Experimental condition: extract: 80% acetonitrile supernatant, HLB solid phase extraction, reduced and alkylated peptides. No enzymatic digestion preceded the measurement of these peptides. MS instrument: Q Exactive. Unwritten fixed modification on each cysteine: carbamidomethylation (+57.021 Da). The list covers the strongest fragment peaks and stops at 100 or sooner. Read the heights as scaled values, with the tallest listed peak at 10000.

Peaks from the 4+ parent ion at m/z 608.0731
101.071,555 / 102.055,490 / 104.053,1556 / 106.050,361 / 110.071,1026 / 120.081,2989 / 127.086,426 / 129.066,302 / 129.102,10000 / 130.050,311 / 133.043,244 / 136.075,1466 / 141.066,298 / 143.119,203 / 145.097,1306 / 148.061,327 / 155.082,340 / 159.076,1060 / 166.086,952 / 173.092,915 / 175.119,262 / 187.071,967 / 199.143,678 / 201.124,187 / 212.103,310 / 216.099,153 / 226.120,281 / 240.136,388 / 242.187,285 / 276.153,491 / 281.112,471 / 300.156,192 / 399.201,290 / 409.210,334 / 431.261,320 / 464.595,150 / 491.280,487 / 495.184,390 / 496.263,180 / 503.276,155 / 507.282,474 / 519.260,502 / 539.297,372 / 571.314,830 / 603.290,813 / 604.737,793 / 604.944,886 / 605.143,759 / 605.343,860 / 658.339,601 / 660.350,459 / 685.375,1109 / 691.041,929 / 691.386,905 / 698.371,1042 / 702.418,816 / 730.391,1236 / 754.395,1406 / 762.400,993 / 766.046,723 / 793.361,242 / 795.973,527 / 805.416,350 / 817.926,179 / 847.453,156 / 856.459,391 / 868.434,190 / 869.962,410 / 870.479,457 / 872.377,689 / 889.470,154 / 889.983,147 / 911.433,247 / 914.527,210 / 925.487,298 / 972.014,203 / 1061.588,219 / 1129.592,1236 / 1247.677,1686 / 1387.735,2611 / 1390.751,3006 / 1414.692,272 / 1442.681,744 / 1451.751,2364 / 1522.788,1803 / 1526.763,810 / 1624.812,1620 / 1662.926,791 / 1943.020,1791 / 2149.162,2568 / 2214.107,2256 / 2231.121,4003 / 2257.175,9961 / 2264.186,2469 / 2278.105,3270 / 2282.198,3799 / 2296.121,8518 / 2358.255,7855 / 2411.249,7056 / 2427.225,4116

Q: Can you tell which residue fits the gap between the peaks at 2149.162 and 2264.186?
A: A gap of 115.024 fits aspartate (D), residue mass 115.027.

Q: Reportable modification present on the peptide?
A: Nope.

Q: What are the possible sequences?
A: ATGEKGFGYKNSKFHRVIKDF
Probability correct: 99%

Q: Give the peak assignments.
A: 102.055 = Imm-E | 110.071 = Imm-H | 120.081 = Imm-F | 136.075 = Imm-Y | 145.097 = a2 | 155.082 = b2-H2O | 166.086 = y1 | 173.092 = b2 | 212.103 = b3-H2O | 281.112 = y2 | 409.210 = y3 | 691.041 = y17^3 | 869.962 = y14^2 | 911.433 = b9 | 914.527 = y7 | 972.014 = y16^2 | 1061.588 = y8 | 1390.751 = y11 | 1943.020 = y16 | 2149.162 = b19 | 2257.175 = y19 | 2264.186 = b20 | 2358.255 = y20

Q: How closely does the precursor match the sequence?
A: Taking 608.0736 as the calculated m/z, the error equals -0.8 ppm.

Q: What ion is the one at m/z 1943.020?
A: m/z 1943.020 is assigned as y16, that is, the last 16 residues (GFGYKNSKFHRVIKDF), charge 1+.

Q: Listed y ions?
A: y1, y2, y3, y7, y8, y11, y14, y16, y17, y19 and y20.

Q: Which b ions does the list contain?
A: b2, b9, b19 and b20.